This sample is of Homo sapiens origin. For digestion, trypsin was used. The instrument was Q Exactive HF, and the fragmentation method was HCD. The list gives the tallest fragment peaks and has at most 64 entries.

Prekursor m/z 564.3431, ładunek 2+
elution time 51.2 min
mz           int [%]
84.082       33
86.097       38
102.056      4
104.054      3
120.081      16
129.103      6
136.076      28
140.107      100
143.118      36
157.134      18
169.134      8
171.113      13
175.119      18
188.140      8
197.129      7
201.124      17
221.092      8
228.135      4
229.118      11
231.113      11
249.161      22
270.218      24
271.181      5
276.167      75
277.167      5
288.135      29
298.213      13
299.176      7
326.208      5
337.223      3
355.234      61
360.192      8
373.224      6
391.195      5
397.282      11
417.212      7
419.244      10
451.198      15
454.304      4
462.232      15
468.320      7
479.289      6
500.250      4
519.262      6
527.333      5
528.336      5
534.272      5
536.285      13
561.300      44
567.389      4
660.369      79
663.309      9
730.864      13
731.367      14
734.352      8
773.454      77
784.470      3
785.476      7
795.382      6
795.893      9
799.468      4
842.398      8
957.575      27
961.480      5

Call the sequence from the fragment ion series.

The precursor at m/z 564.3431, charge 2+, has a neutral mass of 1126.672 Da.

y series, C-terminal end first, starting from the mass of water plus a proton (19.018):
y1 175.119: +156.101 = R
y2 276.167: +101.048 = T
y3 391.195: +115.028 = D
y4 462.232: +71.037 = A
y5 561.300: +99.068 = V
y6 660.369: +99.069 = V
y7 773.454: +113.085 = L/I
y ion 957.575: +184.121 = maybe A + L/I; order not shown
MH+ minus the last y ion: 170.10 = maybe A + V, or G + L/I; order not shown

b ions read from the N-terminal end; the starting point is a proton (1.007):
b2 171.113: +170.106 = maybe A + V, or G + L/I; order not shown
b ion 355.234: +184.121 = maybe A + L/I; order not shown
b ion 468.320: +113.086 = L/I
b ion 567.389: +99.069 = V

So far the sequence reads <gap 170.106><gap 184.121>LVVADTR, with masses in place of the unread parts. Each L may be isoleucine.

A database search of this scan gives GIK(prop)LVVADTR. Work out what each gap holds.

The gap of 170.106 is GI, calculated 170.106.
The gap of 184.121 is K(prop), calculated 184.121.
Total: 1126.671 Da calculated, 1126.672 Da from the precursor.

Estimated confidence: fairly high, 90%
Peak identities:
86.097,immonium L/I
143.118,a2
171.113,b2
175.119,y1
270.218,int. IK(prop)-CO
276.167,y2
298.213,int. IK(prop)
337.223,b3-H2O
355.234,b3
391.195,y3
397.282,int. K(prop)LV
462.232,y4
468.320,b4
479.289,y8++
561.300,y5
567.389,b5
660.369,y6
773.454,y7
957.575,y8